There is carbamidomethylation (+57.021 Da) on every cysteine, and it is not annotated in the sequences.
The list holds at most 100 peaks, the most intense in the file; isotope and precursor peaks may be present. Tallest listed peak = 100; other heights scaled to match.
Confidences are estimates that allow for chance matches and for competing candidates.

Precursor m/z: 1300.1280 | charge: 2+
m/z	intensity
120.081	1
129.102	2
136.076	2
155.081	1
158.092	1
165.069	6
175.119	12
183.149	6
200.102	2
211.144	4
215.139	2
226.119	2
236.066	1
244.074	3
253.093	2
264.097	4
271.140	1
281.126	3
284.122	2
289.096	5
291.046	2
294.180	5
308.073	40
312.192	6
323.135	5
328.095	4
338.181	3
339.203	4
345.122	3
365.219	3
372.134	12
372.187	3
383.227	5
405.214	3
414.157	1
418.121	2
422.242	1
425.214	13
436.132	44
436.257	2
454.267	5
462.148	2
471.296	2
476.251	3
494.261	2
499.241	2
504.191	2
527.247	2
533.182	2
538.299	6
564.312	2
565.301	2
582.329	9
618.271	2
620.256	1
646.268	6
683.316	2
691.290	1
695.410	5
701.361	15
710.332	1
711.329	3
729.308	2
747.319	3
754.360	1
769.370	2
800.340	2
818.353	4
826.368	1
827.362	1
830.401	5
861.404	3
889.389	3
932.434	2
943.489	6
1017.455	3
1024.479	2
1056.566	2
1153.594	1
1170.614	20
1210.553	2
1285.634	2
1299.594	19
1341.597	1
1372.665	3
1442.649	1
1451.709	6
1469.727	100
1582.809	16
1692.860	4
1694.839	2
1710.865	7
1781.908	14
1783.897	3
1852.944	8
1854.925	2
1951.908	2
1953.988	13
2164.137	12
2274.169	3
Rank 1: M[Oxidation]CQPITAAQIPSDNILEYISYR (near certain)
Modifications: oxidation on M1
Formula: C113H179N29O37S2
Monoisotopic mass: 2598.2458 Da
Precursor error: -1.7 ppm
Explained intensity: 78%
Bonds covered: 20 of 21
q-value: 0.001
Observed mass: 2598.241 Da
Annotated peaks: 1469.727 is y12; 436.132 is b3; 308.073 is b2; 1170.614 is y9; 1582.809 is y13; 701.361 is y5; 1781.908 is y15; 1953.988 is y17; 425.214 is y3; 175.119 is y1; 2164.137 is y19; 372.134 is b3-CH4SO; 1852.944 is y16; 1710.865 is y14; 1451.709 is y12-H2O; 538.299 is y4; 646.268 is b5; 312.192 is internal PIT; 943.489 is y7; 183.149 is internal PI-CO; 383.227 is internal PITA; 830.401 is y6; 289.096 is internal CQ; 294.180 is internal PIT-H2O; 454.267 is internal PITAA; 211.144 is internal PI; 818.353 is b7; 339.203 is internal QPI; 1692.860 is y14-H2O; 889.389 is b8; 1372.665 is y11; 338.181 is y2; 747.319 is b6; 244.074 is b2-CH4SO; 372.187 is internal TAAQ; 1017.455 is b9; 2274.169 is y20-H2O; 1210.553 is b11-NH3; 527.247 is internal YISY; 418.121 is b3-H2O; 800.340 is b7-H2O; 136.076 is Y immonium; 533.182 is b4; 618.271 is a5; 1056.566 is y8; 200.102 is internal AQ; 215.139 is internal IT; 226.119 is internal QP; 683.316 is b6-CH4SO; 1285.634 is y10; 729.308 is b6-H2O; 271.140 is internal AAQ; 1153.594 is y9-NH3; 158.092 is y1-NH3

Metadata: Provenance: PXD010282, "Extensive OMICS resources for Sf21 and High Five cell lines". Organisms in this study: Spodoptera frugiperda and Trichoplusia ni. Sample conditions: strain: Sf21; material: cells; extract: tryptic peptides, high pH reversed-phase prefractionated; method: MaxQuant Andromeda peak list, HCD FTMS. The proteins underwent trypsin digestion. Fragment peaks have been charge-reduced to 1+ wherever their charge could be determined.